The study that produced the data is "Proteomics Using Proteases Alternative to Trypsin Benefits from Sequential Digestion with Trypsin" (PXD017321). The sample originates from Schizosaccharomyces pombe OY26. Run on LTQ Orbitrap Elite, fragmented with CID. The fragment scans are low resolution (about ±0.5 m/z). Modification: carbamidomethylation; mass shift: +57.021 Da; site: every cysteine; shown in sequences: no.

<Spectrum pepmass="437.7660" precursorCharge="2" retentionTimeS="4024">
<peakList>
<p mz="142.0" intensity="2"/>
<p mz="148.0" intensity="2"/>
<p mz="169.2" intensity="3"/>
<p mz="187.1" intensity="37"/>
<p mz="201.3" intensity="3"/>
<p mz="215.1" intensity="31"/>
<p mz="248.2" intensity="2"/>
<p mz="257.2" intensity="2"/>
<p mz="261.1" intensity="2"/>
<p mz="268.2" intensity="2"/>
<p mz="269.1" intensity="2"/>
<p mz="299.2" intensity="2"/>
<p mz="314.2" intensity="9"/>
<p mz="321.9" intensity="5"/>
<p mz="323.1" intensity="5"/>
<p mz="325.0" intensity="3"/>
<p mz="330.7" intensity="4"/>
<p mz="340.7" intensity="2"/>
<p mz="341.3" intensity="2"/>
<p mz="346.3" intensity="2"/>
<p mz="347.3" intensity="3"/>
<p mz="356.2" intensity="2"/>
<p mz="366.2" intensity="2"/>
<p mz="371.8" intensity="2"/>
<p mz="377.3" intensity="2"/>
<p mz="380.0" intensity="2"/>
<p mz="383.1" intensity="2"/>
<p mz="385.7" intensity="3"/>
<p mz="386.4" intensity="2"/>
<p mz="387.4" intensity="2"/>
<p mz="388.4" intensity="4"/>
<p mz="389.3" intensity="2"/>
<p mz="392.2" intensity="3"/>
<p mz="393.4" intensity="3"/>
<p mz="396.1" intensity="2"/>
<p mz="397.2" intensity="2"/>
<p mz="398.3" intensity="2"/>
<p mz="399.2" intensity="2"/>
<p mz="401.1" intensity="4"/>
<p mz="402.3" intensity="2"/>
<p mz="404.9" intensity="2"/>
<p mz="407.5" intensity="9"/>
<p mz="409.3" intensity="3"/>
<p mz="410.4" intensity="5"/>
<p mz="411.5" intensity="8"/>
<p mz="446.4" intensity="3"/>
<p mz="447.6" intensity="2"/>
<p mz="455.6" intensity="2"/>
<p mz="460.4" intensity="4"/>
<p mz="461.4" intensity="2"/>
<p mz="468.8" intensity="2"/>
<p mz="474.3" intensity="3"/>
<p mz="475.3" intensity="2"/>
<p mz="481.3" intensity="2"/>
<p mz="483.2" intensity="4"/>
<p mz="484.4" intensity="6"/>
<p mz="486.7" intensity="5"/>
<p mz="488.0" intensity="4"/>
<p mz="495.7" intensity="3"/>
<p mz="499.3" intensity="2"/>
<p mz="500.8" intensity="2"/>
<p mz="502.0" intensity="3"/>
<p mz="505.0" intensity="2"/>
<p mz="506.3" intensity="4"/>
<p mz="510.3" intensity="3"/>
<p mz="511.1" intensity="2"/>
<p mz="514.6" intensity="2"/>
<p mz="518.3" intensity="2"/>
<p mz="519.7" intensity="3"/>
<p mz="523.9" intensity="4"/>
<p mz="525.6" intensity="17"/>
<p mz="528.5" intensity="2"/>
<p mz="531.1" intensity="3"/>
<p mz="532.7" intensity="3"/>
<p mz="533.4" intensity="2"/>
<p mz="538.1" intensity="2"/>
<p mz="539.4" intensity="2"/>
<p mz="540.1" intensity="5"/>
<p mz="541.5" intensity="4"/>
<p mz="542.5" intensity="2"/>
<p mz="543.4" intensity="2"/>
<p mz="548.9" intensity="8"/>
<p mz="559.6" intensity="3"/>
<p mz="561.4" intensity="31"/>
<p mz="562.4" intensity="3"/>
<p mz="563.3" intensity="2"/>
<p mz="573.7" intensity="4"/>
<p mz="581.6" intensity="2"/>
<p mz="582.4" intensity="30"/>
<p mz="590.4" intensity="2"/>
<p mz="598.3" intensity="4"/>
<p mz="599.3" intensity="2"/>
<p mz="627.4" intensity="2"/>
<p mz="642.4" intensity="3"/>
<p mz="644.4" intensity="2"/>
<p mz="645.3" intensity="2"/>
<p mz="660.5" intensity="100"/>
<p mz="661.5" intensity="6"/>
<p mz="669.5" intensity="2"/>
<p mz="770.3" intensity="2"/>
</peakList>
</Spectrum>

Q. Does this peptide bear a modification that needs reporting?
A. No, there is none to report.

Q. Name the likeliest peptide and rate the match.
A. DVVTIVTK
Chance of being right: 0.99
Not ruled out: none close

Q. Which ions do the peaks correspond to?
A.
347.3	y3
460.4	y4
561.4	y5
660.5	y6
215.1	b2
314.2	b3
642.4	y6-H2O
187.1	a2
562.4	y5 isotope
661.5	y6 isotope